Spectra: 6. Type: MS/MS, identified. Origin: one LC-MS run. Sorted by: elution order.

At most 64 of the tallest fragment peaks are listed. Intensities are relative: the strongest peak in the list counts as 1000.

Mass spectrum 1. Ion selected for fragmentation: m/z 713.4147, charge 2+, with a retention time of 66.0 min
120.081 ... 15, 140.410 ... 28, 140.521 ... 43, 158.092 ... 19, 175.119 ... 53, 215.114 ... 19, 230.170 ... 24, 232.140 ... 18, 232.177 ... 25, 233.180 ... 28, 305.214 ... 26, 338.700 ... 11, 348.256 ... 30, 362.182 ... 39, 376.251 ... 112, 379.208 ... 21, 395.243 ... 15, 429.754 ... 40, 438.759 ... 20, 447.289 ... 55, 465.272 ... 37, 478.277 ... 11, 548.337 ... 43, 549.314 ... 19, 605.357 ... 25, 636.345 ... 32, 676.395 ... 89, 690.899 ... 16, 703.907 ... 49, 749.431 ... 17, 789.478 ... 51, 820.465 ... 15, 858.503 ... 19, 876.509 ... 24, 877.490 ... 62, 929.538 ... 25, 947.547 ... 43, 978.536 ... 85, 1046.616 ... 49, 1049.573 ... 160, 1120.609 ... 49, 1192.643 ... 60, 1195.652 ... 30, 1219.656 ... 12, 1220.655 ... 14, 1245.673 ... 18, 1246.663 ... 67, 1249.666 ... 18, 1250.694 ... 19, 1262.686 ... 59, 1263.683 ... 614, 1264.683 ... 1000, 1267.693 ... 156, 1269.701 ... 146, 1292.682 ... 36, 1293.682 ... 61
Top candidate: (tmtpro)-AATGAISAVFGR via the M+1 peak
ID confidence: confident
PTMs: a TMTpro tag on the N-terminus | Molecular formula: C57[13C]7H106N16[15N]2O18 | Bond coverage: 11 of 11 | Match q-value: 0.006 | Source protein: Transformation/transcription domain-associated protein (Trrap, Q80YV3) | Taxon: Mus musculus | Stretches of unproven order: none
Fragment assignments:
120.081 ... 15 immonium F, 140.410 ... 28 ?, 140.521 ... 43 ?, 158.092 ... 19 y1-NH3, 175.119 ... 53 y1, 215.114 ... 19 y2-NH3, 230.170 ... 24 ?, 232.140 ... 18 y2, 232.177 ... 25 ?, 233.180 ... 28 ?, 305.214 ... 26 intact tag, 338.700 ... 11 ?, 348.256 ... 30 a1, 362.182 ... 39 y3-NH3, 376.251 ... 112 b1, 379.208 ... 21 y3, 395.243 ... 15 ?, 429.754 ... 40 ?, 438.759 ... 20 ?, 447.289 ... 55 b2, 465.272 ... 37 ?, 478.277 ... 11 y4, 548.337 ... 43 b3, 549.314 ... 19 y5, 605.357 ... 25 b4, 636.345 ... 32 y6, 676.395 ... 89 b5, 690.899 ... 16 ?, 703.907 ... 49 precursor-H2O++, 749.431 ... 17 y7, 789.478 ... 51 b6, 820.465 ... 15 y8, 858.503 ... 19 b7-H2O, 876.509 ... 24 b7, 877.490 ... 62 y9, 929.538 ... 25 b8-H2O, 947.547 ... 43 b8, 978.536 ... 85 y10, 1046.616 ... 49 b9, 1049.573 ... 160 y11, 1120.609 ... 49 ?, 1192.643 ... 60 ?, 1195.652 ... 30 ?, 1219.656 ... 12 ?, 1220.655 ... 14 ?, 1245.673 ... 18 ?, 1246.663 ... 67 ?, 1249.666 ... 18 ?, 1250.694 ... 19 b11, 1262.686 ... 59 ?, 1263.683 ... 614 ?, 1264.683 ... 1000 ?, 1267.693 ... 156 ?, 1269.701 ... 146 ?, 1292.682 ... 36 ?, 1293.682 ... 61 ?

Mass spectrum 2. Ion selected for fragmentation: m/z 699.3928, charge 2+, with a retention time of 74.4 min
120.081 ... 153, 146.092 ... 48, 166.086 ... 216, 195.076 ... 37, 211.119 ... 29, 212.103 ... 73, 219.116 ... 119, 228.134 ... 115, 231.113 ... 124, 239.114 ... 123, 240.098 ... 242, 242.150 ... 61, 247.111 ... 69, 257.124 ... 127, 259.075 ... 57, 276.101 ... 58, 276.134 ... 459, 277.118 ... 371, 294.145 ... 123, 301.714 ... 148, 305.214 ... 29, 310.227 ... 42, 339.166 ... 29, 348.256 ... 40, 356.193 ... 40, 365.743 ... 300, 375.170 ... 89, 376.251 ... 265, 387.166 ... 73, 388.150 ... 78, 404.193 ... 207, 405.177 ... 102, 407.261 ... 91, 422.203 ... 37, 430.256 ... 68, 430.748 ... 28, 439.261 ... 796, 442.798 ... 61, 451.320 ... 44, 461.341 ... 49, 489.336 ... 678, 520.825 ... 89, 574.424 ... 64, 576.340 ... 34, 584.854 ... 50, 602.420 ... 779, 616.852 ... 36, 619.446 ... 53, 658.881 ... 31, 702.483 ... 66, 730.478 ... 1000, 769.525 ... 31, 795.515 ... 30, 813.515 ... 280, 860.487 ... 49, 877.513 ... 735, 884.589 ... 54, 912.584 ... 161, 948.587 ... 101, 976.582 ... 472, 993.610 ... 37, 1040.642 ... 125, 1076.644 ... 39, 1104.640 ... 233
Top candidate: (tmtpro)-ALLQM(ox)VQQF
ID confidence: confident
PTMs: a TMTpro tag on the N-terminus and oxidation on M5 | Molecular formula: C57[13C]7H105N13[15N]2O17S | Error: +0.1 ppm | Bond coverage: 8 of 8 | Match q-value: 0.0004 | Stretches of unproven order: none
Fragment assignments:
120.081 ... 153 immonium F, 146.092 ... 48 ?, 166.086 ... 216 y1, 195.076 ... 37 ?, 211.119 ... 29 ?, 212.103 ... 73 ?, 219.116 ... 119 int(M(ox)V-CO), 228.134 ... 115 int(VQ), 231.113 ... 124 ?, 239.114 ... 123 ?, 240.098 ... 242 ?, 242.150 ... 61 int(LQ), 247.111 ... 69 int(M(ox)V), 257.124 ... 127 int(QQ), 259.075 ... 57 ?, 276.101 ... 58 int(QM(ox)), 276.134 ... 459 y2-H2O, 277.118 ... 371 y2-NH3, 294.145 ... 123 y2, 301.714 ... 148 ?, 305.214 ... 29 intact tag, 310.227 ... 42 ?, 339.166 ... 29 ?, 348.256 ... 40 a1, 356.193 ... 40 int(VQQ), 365.743 ... 300 ?, 375.170 ... 89 int(QM(ox)V), 376.251 ... 265 b1, 387.166 ... 73 ?, 388.150 ... 78 ?, 404.193 ... 207 y3-H2O, 405.177 ... 102 y3-NH3, 407.261 ... 91 ?, 422.203 ... 37 y3, 430.256 ... 68 ?, 430.748 ... 28 ?, 439.261 ... 796 ?, 442.798 ... 61 ?, 451.320 ... 44 ?, 461.341 ... 49 a2, 489.336 ... 678 b2, 520.825 ... 89 ?, 574.424 ... 64 a3, 576.340 ... 34 ?, 584.854 ... 50 ?, 602.420 ... 779 b3, 616.852 ... 36 ?, 619.446 ... 53 ?, 658.881 ... 31 ?, 702.483 ... 66 a4, 730.478 ... 1000 b4, 769.525 ... 31 ?, 795.515 ... 30 ?, 813.515 ... 280 b5-CH4SO, 860.487 ... 49 b5-NH3, 877.513 ... 735 b5, 884.589 ... 54 ?, 912.584 ... 161 b6-CH4SO, 948.587 ... 101 a6, 976.582 ... 472 b6, 993.610 ... 37 ?, 1040.642 ... 125 b7-CH4SO, 1076.644 ... 39 a7, 1104.640 ... 233 b7

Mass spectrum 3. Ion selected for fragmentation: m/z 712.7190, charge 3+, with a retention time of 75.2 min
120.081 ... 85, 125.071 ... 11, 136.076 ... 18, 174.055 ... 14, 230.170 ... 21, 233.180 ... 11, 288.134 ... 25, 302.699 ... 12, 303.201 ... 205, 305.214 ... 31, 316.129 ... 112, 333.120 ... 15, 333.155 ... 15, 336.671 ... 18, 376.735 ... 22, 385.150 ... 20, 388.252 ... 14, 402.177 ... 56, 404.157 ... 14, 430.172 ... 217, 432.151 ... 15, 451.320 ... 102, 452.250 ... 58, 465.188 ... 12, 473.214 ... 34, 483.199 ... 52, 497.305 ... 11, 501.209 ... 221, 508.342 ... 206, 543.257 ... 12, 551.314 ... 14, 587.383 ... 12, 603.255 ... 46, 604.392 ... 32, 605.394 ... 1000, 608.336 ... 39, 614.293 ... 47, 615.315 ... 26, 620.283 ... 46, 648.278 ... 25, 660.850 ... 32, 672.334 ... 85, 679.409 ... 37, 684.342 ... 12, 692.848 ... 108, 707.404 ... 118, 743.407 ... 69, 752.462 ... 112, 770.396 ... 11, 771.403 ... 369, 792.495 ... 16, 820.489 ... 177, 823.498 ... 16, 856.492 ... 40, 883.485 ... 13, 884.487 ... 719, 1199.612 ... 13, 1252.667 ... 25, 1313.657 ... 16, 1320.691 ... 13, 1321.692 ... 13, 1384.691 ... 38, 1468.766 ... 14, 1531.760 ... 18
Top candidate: (tmtpro)-M(ox)YGVLPW(diox)NAFPGK(tmtpro)
ID confidence: probable
PTMs: a TMTpro tag on the N-terminus, oxidation on M1, dioxidation on W7 and a TMTpro tag on K13 | Molecular formula: C88[13C]14H152N18[15N]4O25S | Error: -0.9 ppm | Bond coverage: 11 of 12 | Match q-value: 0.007 | Source protein: Myelin proteolipid protein (Plp1, P60202) | Taxon: Mus musculus | Stretches of unproven order: P6-W7
Fragment assignments:
120.081 ... 85 immonium F, 125.071 ... 11 ?, 136.076 ... 18 immonium Y, 174.055 ... 14 ?, 230.170 ... 21 ?, 233.180 ... 11 ?, 288.134 ... 25 int(PW(diox)-CO), 302.699 ... 12 ?, 303.201 ... 205 y3++, 305.214 ... 31 intact tag, 316.129 ... 112 int(PW(diox)), 333.120 ... 15 int(W(diox)N), 333.155 ... 15 int(NAF), 336.671 ... 18 ?, 376.735 ... 22 y4++, 385.150 ... 20 ?, 388.252 ... 14 ?, 402.177 ... 56 ?, 404.157 ... 14 int(W(diox)NA), 430.172 ... 217 int(PW(diox)N), 432.151 ... 15 ?, 451.320 ... 102 y1, 452.250 ... 58 b1, 465.188 ... 12 ?, 473.214 ... 34 ?, 483.199 ... 52 ?, 497.305 ... 11 ?, 501.209 ... 221 int(PW(diox)NA), 508.342 ... 206 y2, 543.257 ... 12 int(LPW(diox)N), 551.314 ... 14 b2-CH4SO, 587.383 ... 12 y3-H2O, 603.255 ... 46 ?, 604.392 ... 32 ?, 605.394 ... 1000 y3, 608.336 ... 39 b3-CH4SO, 614.293 ... 47 ?, 615.315 ... 26 b2, 620.283 ... 46 ?, 648.278 ... 25 int(PW(diox)NAF), 660.850 ... 32 ?, 672.334 ... 85 b3, 679.409 ... 37 ?, 684.342 ... 12 ?, 692.848 ... 108 ?, 707.404 ... 118 b4-CH4SO, 743.407 ... 69 a4, 752.462 ... 112 y4, 770.396 ... 11 ?, 771.403 ... 369 b4, 792.495 ... 16 ?, 820.489 ... 177 b5-CH4SO, 823.498 ... 16 y5, 856.492 ... 40 a5, 883.485 ... 13 ?, 884.487 ... 719 b5, 1199.612 ... 13 b7, 1252.667 ... 25 y8, 1313.657 ... 16 b8, 1320.691 ... 13 b9-CH4SO, 1321.692 ... 13 b9-CH4SO isotope, 1384.691 ... 38 b9, 1468.766 ... 14 ?, 1531.760 ... 18 b10

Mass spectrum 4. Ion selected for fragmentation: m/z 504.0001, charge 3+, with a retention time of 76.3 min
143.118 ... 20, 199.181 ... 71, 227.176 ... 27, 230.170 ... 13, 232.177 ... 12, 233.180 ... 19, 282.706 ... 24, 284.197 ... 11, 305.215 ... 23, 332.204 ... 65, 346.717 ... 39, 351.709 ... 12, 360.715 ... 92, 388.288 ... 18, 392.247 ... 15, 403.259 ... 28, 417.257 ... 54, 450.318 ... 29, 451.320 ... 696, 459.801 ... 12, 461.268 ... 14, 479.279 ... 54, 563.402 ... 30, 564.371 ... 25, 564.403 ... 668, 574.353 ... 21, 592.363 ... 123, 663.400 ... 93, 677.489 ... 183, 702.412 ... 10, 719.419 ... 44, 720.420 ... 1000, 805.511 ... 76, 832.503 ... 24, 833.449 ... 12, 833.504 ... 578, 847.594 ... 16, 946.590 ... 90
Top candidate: (tmtpro)-SSIAGLLLK(tmtpro)
ID confidence: confident
PTMs: a TMTpro tag on the N-terminus and a TMTpro tag on K9 | Molecular formula: C57[13C]14H126N12[15N]4O18 | Error: -0.2 ppm | Bond coverage: 8 of 8 | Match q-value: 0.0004 | Source protein: Plectin (Plec, Q9QXS1) | Taxon: Mus musculus | Stretches of unproven order: none
Fragment assignments:
143.118 ... 20 ?, 199.181 ... 71 int(LL-CO), 227.176 ... 27 int(LL), 230.170 ... 13 ?, 232.177 ... 12 ?, 233.180 ... 19 ?, 282.706 ... 24 y2++, 284.197 ... 11 int(GLL), 305.215 ... 23 intact tag, 332.204 ... 65 ?, 346.717 ... 39 ?, 351.709 ... 12 ?, 360.715 ... 92 ?, 388.288 ... 18 ?, 392.247 ... 15 b1, 403.259 ... 28 ?, 417.257 ... 54 ?, 450.318 ... 29 ?, 451.320 ... 696 y1, 459.801 ... 12 ?, 461.268 ... 14 b2-H2O, 479.279 ... 54 b2, 563.402 ... 30 ?, 564.371 ... 25 a3, 564.403 ... 668 y2, 574.353 ... 21 b3-H2O, 592.363 ... 123 b3, 663.400 ... 93 b4, 677.489 ... 183 y3, 702.412 ... 10 b5-H2O, 719.419 ... 44 ?, 720.420 ... 1000 b5, 805.511 ... 76 a6, 832.503 ... 24 ?, 833.449 ... 12 ?, 833.504 ... 578 b6, 847.594 ... 16 y5, 946.590 ... 90 b7

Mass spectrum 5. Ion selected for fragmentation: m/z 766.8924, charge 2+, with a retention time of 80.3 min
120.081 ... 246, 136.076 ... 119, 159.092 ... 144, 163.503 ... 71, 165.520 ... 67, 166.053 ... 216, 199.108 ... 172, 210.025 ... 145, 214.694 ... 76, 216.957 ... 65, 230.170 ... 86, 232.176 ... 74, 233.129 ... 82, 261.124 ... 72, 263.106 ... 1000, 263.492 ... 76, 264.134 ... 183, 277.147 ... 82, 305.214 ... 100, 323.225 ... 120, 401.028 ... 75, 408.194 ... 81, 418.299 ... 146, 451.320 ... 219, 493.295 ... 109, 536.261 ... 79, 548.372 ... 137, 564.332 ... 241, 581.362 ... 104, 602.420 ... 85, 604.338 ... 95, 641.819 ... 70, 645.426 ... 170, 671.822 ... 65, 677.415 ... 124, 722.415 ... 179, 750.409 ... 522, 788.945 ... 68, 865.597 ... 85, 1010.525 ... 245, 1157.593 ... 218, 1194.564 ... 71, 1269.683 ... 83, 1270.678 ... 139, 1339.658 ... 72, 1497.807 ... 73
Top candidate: (tmtpro)-STAWPYFLPM(ox)
ID confidence: probable
PTMs: a TMTpro tag on the N-terminus and oxidation on M10 | Molecular formula: C68[13C]7H106N12[15N]2O18S | Error: -0.2 ppm | Bond coverage: 7 of 9 | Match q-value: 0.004 | Source protein: V-type proton ATPase subunit H (Atp6v1h, Q8BVE3) | Taxon: Mus musculus | Stretches of unproven order: S1-T2, P5-Y6
Fragment assignments:
120.081 ... 246 immonium F, 136.076 ... 119 immonium Y, 159.092 ... 144 immonium W, 163.503 ... 71 ?, 165.520 ... 67 ?, 166.053 ... 216 y1, 199.108 ... 172 y2-CH4SO, 210.025 ... 145 ?, 214.694 ... 76 ?, 216.957 ... 65 ?, 230.170 ... 86 ?, 232.176 ... 74 ?, 233.129 ... 82 int(PY-CO), 261.124 ... 72 int(PY), 263.106 ... 1000 y2, 263.492 ... 76 ?, 264.134 ... 183 ?, 277.147 ... 82 ?, 305.214 ... 100 intact tag, 323.225 ... 120 ?, 401.028 ... 75 ?, 408.194 ... 81 int(PYF), 418.299 ... 146 ?, 451.320 ... 219 ?, 493.295 ... 109 b2, 536.261 ... 79 ?, 548.372 ... 137 ?, 564.332 ... 241 b3, 581.362 ... 104 ?, 602.420 ... 85 ?, 604.338 ... 95 ?, 641.819 ... 70 ?, 645.426 ... 170 ?, 671.822 ... 65 ?, 677.415 ... 124 ?, 722.415 ... 179 a4, 750.409 ... 522 b4, 788.945 ... 68 ?, 865.597 ... 85 ?, 1010.525 ... 245 b6, 1157.593 ... 218 b7, 1194.564 ... 71 ?, 1269.683 ... 83 ?, 1270.678 ... 139 b8, 1339.658 ... 72 ?, 1497.807 ... 73 ?

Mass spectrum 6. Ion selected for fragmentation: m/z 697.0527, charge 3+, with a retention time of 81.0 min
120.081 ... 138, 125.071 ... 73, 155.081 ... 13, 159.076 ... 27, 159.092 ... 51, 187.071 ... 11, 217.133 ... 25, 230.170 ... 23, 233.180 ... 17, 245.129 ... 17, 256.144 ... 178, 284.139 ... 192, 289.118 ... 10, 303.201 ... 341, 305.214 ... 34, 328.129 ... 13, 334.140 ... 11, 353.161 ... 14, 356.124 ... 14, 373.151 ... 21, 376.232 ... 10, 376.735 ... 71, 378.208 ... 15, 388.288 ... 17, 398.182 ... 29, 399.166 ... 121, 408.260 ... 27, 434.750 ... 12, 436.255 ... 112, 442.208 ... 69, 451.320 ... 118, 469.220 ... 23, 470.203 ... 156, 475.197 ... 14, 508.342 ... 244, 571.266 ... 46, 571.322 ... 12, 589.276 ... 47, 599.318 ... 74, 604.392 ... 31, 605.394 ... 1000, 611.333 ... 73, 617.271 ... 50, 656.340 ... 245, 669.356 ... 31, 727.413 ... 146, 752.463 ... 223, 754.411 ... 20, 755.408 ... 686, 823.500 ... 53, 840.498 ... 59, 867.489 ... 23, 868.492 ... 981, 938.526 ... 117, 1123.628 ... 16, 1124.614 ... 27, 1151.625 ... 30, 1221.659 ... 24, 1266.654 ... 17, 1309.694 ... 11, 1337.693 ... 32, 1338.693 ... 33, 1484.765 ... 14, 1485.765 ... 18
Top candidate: (tmtpro)-MYGVLPWN(deam)AFPGK(tmtpro)
ID confidence: confident
PTMs: a TMTpro tag on the N-terminus, deamidation on N8 and a TMTpro tag on K13 | Molecular formula: C88[13C]14H151N17[15N]4O23S | Error: -0.0 ppm | Bond coverage: 12 of 12 | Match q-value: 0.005 | Source protein: Myelin proteolipid protein (Plp1, P60202) | Taxon: Mus musculus | Stretches of unproven order: none
Fragment assignments:
120.081 ... 138 immonium F, 125.071 ... 73 ?, 155.081 ... 13 int(PG), 159.076 ... 27 int(N(deam)A-CO), 159.092 ... 51 immonium W, 187.071 ... 11 int(N(deam)A), 217.133 ... 25 int(FP-CO), 230.170 ... 23 ?, 233.180 ... 17 ?, 245.129 ... 17 int(FP), 256.144 ... 178 int(PW-CO), 284.139 ... 192 int(PW), 289.118 ... 10 ?, 303.201 ... 341 y3++, 305.214 ... 34 intact tag, 328.129 ... 13 ?, 334.140 ... 11 int(N(deam)AF), 353.161 ... 14 ?, 356.124 ... 14 ?, 373.151 ... 21 int(WN(deam)A), 376.232 ... 10 ?, 376.735 ... 71 y4++, 378.208 ... 15 ?, 388.288 ... 17 ?, 398.182 ... 29 ?, 399.166 ... 121 int(PWN(deam)), 408.260 ... 27 a1, 434.750 ... 12 ?, 436.255 ... 112 b1, 442.208 ... 69 ?, 451.320 ... 118 y1, 469.220 ... 23 ?, 470.203 ... 156 int(PWN(deam)A), 475.197 ... 14 ?, 508.342 ... 244 y2, 571.266 ... 46 ?, 571.322 ... 12 a2, 589.276 ... 47 ?, 599.318 ... 74 b2, 604.392 ... 31 ?, 605.394 ... 1000 y3, 611.333 ... 73 y8++, 617.271 ... 50 int(PWN(deam)AF), 656.340 ... 245 b3, 669.356 ... 31 ?, 727.413 ... 146 a4, 752.463 ... 223 y4, 754.411 ... 20 ?, 755.408 ... 686 b4, 823.500 ... 53 y5, 840.498 ... 59 a5, 867.489 ... 23 ?, 868.492 ... 981 b5, 938.526 ... 117 y6, 1123.628 ... 16 a7, 1124.614 ... 27 y7, 1151.625 ... 30 b7, 1221.659 ... 24 y8, 1266.654 ... 17 b8, 1309.694 ... 11 a9, 1337.693 ... 32 b9, 1338.693 ... 33 b9 isotope, 1484.765 ... 14 b10, 1485.765 ... 18 b10 isotope

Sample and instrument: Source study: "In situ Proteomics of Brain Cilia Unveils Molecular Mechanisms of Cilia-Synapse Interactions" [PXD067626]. This sample is of Mus musculus origin. Proximity biotinylation with an Arl13b-TurboID knock-in mouse was used to map the proteome of primary cilia in brain and compare it with kidney cilia. Streptavidin-enriched biotinylated proteins from TurboID and control tissues were quantified by multiplexed TMTpro proteomics after high-pH fractionation. Streptavidin bead enrichment of biotinylated proteins, on-bead trypsin digestion, TMTpro labelling, pooling, high-pH reversed-phase fractionation (6 or 12 fractions); nanoLC on Accucore C18 with FAIMS on Orbitrap Exploris 480 or Ascend, HCD MS2. Recorded for this sample: extract: streptavidin-enriched biotinylated proteins; fraction: fraction 11. The proteins underwent trypsin digestion. For these spectra the fragmentation method was HCD.